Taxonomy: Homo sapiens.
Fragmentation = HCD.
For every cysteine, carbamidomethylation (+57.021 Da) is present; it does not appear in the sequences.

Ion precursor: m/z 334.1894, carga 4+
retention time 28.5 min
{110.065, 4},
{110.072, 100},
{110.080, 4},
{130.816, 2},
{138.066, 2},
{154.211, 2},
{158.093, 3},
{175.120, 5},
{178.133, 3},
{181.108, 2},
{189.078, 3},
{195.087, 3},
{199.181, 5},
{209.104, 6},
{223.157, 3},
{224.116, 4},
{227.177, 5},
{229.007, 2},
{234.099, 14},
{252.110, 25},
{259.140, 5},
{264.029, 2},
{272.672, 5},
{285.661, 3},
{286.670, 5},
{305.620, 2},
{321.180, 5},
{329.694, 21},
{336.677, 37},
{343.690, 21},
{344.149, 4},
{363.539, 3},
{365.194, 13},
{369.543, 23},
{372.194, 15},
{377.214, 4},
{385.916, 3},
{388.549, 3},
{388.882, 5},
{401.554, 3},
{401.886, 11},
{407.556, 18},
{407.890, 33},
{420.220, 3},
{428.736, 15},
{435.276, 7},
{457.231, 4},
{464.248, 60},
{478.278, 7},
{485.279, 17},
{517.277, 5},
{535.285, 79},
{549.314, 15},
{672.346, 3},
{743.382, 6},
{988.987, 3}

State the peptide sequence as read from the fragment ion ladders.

The neutral mass of the precursor (m/z 334.1894, 4+) is 1332.728 Da.

y series, reading in from the C-terminus, initial value water plus a proton (19.018):
y1 175.120: +156.102 = R
y3 377.214: +202.094 = a mass that would fit A + M, or T + T
y4 464.248: +87.034 = S
y5 535.285: +71.037 = A
y6 672.346: +137.061 = H
y7 743.382: +71.036 = A
Step from the final y ion to the whole peptide (MH+): 590.35 = a gap (residues unknown)

b ions read from the N-terminal end; the starting point is a proton (1.007):
b 365.194: +364.187 = a gap (residues unknown)
b 478.278: +113.084 = L/I

Between the cleavages of b 478.278 and y 743.382, by the precursor mass: 113.08 = L/I

These steps get as far as (364.187 Da)LLAHAS(202.094 Da)R, leaving the gaps open. L = Leu or Ile.

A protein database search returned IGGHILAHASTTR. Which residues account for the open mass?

364.187 Da is IGGH, whose residues add up to 364.186.
202.094 Da is TT, whose residues add up to 202.095.
Peptide mass: 1332.726 Da (calculated).

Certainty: confident
Peak identities: 175.120: y1; 377.214: y3; 464.248: y4; 535.285: y5; 672.346: y6; 336.677: y6^2; 743.382: y7; 372.194: y7^2; 428.736: y8^2; 485.279: y9^2; 369.543: y10^3; 388.549: y11^3; 407.556: y12^3; 365.194: b4; 478.278: b5; 158.093: y1-NH3; 259.140: y2-NH3; 224.116: y4-NH3^2; 517.277: y5-H2O; 420.220: y8-NH3^2; 181.108: int AH-CO; 195.087: int GH; 199.181: int IL-CO; 209.104: int AH; 227.177: int IL; 252.110: int GGH; 435.276: int HILA; 110.072: imm. H